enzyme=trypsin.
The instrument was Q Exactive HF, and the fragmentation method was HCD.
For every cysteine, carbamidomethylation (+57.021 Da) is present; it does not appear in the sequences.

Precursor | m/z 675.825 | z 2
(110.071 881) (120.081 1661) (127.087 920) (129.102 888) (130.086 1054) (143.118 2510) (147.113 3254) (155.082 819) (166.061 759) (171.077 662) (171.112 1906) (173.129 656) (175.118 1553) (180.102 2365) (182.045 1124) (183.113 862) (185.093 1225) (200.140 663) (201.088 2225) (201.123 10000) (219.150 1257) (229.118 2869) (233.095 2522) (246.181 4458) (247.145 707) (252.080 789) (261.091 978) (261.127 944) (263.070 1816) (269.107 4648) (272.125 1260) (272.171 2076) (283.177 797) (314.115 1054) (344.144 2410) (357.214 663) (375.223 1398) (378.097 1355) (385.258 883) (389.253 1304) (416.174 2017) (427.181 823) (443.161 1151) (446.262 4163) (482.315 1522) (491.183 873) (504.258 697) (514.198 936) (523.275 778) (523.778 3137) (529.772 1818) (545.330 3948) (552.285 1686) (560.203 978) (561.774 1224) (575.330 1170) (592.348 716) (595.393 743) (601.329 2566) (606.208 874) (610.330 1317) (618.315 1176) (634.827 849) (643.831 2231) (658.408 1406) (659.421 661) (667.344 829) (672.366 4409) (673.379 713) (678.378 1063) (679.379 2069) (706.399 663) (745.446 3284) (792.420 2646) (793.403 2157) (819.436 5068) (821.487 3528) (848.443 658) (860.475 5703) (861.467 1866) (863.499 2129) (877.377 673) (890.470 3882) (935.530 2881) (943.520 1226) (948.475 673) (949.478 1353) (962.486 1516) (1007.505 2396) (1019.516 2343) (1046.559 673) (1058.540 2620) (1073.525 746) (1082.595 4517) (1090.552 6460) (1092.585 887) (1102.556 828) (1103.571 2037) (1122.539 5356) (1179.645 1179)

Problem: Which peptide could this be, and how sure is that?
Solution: {"EMAEAFASEIPR": "almost certain, 99%"}

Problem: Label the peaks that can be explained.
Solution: [(120.08, "Imm-F"), (175.12, "y1"), (233.10, "a2"), (261.09, "b2"), (272.13, "int. AEA"), (272.17, "y2"), (314.12, "b3-H2O"), (385.26, "y3"), (443.16, "b4-H2O"), (514.20, "b5-H2O"), (601.33, "y5"), (672.37, "y6"), (819.44, "y7"), (890.47, "y8"), (1019.52, "y9"), (1073.53, "y10-NH3"), (1090.55, "y10")]
Likely co-fragmented peptide: LM[Oxidation]QNCLWTLR [z=2] - b2 261.13, y3 389.25, y4 575.33, y6 848.44, y7 962.49